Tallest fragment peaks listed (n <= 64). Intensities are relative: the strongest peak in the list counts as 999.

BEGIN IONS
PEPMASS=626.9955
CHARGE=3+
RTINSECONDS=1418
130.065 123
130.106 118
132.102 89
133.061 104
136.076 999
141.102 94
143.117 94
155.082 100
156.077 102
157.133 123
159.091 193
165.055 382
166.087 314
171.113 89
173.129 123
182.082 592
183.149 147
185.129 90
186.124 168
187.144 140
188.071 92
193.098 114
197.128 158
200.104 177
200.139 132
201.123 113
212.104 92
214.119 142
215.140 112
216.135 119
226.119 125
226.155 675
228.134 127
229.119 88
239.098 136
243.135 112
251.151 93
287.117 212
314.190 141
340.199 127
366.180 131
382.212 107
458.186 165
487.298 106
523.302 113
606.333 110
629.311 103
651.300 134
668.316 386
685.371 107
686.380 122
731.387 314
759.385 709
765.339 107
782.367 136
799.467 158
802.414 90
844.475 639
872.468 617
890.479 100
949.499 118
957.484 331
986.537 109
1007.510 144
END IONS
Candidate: TRAIEGMLPKNPLGNHM (probable, 90%)
PTMs: none
Theoretical neutral mass: 1877.9604 Da
Precursor error: +2.3 ppm
Intensity explained: 32%
Backbone bonds with an ion: 6 of 16
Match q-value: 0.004
Protein: Large ribosomal subunit protein uL13 (rplM, A0A0K2GC42)
Protein positions: 102-118
Taxon: Nitrospira moscoviensis
Termini: one end was not made by the enzyme
Ion assignments:
287.12	y(2)
340.20	int. PKN
382.21	int. NPLG
458.19	y(4)
606.33	b(11)(2+)
651.30	y(6)-NH3
668.32	y(6)
731.39	a(7)
759.39	b(7)
765.34	y(7)-NH3
782.37	y(7)
802.41	y(15)-H2O(2+)
844.48	a(8)
872.47	b(8)
1007.51	y(9)

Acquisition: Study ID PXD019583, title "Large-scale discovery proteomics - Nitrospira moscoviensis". The analysed material came from Nitrospira moscoviensis. Peptides were generated by digestion with chymotrypsin. Instrument of acquisition: Q Exactive.